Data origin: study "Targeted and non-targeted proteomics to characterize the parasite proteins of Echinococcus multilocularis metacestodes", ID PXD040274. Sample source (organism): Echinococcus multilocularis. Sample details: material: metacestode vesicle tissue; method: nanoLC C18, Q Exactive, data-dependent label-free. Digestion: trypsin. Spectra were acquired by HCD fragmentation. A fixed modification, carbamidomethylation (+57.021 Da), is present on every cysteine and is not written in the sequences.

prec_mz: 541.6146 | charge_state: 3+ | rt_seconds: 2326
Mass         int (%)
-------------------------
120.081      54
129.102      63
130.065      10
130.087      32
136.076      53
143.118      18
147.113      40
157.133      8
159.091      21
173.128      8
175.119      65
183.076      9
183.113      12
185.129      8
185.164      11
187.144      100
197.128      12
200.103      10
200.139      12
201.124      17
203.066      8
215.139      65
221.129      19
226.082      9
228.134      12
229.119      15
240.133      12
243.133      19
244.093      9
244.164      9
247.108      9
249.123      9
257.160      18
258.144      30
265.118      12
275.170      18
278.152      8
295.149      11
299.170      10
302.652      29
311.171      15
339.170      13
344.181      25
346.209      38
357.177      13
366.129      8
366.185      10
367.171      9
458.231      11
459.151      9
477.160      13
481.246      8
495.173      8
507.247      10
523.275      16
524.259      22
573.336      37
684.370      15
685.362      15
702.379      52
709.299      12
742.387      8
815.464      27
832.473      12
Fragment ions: 147.113 y1 +K, 275.170 y2 +Q, 346.209 y3 +A, 573.336 y5 +NL, 702.379 y6 +E, 815.464 y7 +L, 215.139 b2 +TL, 344.181 b3 +E, 507.247 b4 +Y, 709.299 b6 +SD, 129.102 y1-H2O, 130.087 y1-NH3, 257.160 y2-H2O, 258.144 y2-NH3, 684.370 y6-H2O, 197.128 b2-H2O, 187.144 a2, 157.133 LA-CO internal, 185.129 LA internal, 200.103 AQ internal, 200.139 NL-CO internal, 203.066 SD internal, 226.082 EN-H2O internal, 228.134 NL internal, 243.133 LE internal, 244.093 EN internal, 299.170 NLA internal, 357.177 LEN internal, 366.129 YSD internal, 495.173 EYSD internal, 136.076 imm(Y)
Peptide call: TLEYSDVLENLAQK [0.99]
Chemical formula: C71H115N17O26
Calculated monoisotopic mass: 1621.8199 Da
Precursor error: +1.3 ppm
Share of listed intensity explained: 60%
Source protein: RNA-splicing ligase RtcB homolog (EmuJ_001000200, A0A068YG30)
Organism: Echinococcus multilocularis